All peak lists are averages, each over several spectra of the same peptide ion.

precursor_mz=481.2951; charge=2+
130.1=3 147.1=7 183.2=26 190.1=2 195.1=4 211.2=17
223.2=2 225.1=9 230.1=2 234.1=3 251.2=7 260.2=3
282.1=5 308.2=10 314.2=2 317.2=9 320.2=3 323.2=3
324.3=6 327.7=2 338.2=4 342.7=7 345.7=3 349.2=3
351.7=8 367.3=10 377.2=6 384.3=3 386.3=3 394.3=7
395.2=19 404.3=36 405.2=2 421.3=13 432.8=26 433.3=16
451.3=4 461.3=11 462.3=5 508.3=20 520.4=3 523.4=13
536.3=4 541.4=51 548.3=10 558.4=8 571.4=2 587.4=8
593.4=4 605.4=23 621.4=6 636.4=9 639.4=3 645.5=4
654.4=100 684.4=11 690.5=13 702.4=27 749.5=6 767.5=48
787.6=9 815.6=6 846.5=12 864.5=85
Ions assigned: 147.1 = y1 +K | 260.2 = y2 +I | 317.2 = y3 +G | 404.3 = y4 +S | 541.4 = y5 +H | 654.4 = y6 +I | 327.7 = y6++ | 767.5 = y7 +I | 384.3 = y7++ | 864.5 = y8 +P | 432.8 = y8++ | 195.1 = b2 +PP | 308.2 = b3 +I | 421.3 = b4 +I | 558.4 = b5 +H | 645.5 = b6 +S | 702.4 = b7 +G | 351.7 = b7++ | 815.6 = b8 +I | 130.1 = y1-NH3 | 386.3 = y4-H2O | 523.4 = y5-H2O | 636.4 = y6-H2O | 749.5 = y7-H2O | 846.5 = y8-H2O | 684.4 = b7-H2O | 405.2 = y4 M+1
Putative IDs:
  PPIIHSGIK	almost certain
Molecular formula: C45H76N12O11; Calculated mass: 960.5757 Da; Protein: Uricase (Uox, P09118); Location: 150-158; Taxon: Rattus norvegicus; Residues the ladder does not order: none

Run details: Origin (species): Rattus norvegicus. For these spectra the fragmentation method was CID. Low-resolution MS/MS; allow 0.5 m/z on fragment masses.